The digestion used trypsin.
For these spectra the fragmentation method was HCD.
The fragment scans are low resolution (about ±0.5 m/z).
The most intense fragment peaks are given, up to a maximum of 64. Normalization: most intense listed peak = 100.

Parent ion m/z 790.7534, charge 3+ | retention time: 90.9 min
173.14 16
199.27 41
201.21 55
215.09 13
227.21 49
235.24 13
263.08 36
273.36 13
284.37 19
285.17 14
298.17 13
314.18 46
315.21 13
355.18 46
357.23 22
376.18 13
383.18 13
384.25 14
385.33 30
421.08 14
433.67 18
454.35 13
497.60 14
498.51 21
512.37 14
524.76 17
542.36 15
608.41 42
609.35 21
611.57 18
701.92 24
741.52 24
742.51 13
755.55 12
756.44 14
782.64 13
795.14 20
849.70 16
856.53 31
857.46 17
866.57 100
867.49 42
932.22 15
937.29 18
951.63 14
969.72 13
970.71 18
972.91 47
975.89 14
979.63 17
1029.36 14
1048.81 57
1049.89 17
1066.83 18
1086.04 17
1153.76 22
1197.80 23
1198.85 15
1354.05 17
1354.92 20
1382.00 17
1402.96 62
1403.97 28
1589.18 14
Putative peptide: AELLAGVQWPEQPPLPERPDK
ID confidence: good, 90%
Lower-ranked matches: none
Modifications: none
Chemical formula: C108H168N28O32
Calculated mass: 2369.2379 Da
Stretches of unproven order: A1-E2, G6-Q8, P10-Q12, P14-L15, P16-K21
Fragment matches:
mz,ion
173.14,a2
201.21,b2
314.18,b3
498.51,b5
741.52,y6
742.51,y6 iso1
782.64,b8
795.14,y13++
937.29,y16++
951.63,y8
972.91,y17++
1029.36,y18++
1048.81,y9
1049.89,y9 iso1
1086.04,y19++
1402.96,y12
1403.97,y12 iso1